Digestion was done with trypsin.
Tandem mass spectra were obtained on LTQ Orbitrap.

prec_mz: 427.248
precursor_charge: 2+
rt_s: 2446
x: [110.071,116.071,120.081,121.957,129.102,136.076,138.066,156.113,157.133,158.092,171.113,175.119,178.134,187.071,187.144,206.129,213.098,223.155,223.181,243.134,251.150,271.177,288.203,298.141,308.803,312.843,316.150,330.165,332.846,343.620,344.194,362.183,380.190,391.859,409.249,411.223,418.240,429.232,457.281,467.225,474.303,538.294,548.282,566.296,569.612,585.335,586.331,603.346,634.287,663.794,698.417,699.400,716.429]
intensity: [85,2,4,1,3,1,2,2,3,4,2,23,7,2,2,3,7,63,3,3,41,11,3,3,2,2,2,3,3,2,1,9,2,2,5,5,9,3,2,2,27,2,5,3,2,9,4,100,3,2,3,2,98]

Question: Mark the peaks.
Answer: 175.119 [y(1)] | 288.203 [y(2)] | 474.303 [y(4)] | 603.346 [y(5)] | 716.429 [y(6)] | 251.150 [b(2)] | 380.190 [b(3)] | 467.225 [b(4)] | 566.296 [b(5)] | 158.092 [y(1)-NH3] | 271.177 [y(2)-NH3] | 457.281 [y(4)-NH3] | 585.335 [y(5)-H2O] | 698.417 [y(6)-H2O] | 699.400 [y(6)-NH3] | 362.183 [b(3)-H2O] | 548.282 [b(5)-H2O] | 223.155 [a(2)] | 418.240 [precursor-H2O++] | 243.134 [int. LE] | 298.141 [int. ESV-H2O] | 316.150 [int. ESV] | 330.165 [int. LES] | 429.232 [int. LESV] | 110.071 [immonium H]

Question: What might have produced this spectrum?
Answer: HLESVIR
Certainty: high, 99%

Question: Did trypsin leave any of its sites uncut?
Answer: It has none.

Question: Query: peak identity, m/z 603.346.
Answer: At m/z 603.346 the ion is y(5), which denotes the last 5 residues (ESVIR), charge 1+.